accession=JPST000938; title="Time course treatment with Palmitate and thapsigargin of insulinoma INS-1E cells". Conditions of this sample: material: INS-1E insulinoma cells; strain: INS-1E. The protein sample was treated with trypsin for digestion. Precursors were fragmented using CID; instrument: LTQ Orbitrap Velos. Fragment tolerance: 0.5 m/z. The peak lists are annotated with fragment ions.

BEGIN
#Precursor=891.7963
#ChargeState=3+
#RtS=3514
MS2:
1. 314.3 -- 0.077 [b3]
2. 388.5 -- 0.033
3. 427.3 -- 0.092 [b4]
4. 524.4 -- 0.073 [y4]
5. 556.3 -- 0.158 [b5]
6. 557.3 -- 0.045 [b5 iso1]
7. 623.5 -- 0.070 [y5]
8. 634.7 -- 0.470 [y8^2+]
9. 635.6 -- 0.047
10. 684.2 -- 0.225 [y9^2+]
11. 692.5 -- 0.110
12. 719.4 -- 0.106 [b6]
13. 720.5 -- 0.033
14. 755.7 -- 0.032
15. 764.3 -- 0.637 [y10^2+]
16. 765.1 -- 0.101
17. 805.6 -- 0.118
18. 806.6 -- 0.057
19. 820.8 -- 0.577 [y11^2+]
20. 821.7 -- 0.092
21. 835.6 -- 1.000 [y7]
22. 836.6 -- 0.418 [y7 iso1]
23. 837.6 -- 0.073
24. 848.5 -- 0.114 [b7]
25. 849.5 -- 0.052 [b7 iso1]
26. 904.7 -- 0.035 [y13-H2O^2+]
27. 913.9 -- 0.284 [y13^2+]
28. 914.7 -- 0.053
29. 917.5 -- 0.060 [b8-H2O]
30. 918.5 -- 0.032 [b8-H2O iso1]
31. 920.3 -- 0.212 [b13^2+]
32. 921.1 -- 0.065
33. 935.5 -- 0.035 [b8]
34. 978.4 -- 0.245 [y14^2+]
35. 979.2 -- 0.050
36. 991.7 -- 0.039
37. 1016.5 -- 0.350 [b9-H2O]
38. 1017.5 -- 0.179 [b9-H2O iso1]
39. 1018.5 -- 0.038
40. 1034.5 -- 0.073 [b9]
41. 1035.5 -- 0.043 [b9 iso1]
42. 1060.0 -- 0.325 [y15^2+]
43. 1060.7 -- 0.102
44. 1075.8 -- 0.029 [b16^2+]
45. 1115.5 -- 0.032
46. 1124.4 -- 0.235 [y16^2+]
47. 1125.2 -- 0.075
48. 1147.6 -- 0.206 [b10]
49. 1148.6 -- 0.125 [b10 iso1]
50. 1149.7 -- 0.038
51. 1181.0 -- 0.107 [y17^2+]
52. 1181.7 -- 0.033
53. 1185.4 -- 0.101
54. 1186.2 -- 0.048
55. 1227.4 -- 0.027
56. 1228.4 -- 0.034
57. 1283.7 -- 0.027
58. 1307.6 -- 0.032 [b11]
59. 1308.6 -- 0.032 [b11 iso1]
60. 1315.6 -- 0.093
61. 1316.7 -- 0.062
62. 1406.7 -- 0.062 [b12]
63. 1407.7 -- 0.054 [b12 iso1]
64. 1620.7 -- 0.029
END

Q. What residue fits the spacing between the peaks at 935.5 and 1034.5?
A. A difference of 99.0 is observed; it matches valine (V), residue mass 99.1.

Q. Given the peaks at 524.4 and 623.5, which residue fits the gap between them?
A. Gap: 99.1 | Match: valine (V) | Residue mass: 99.1

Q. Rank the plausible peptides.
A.
1. (ac)-AAELEYESVLC(cam)VK(itraq8)PDVSVYR	99%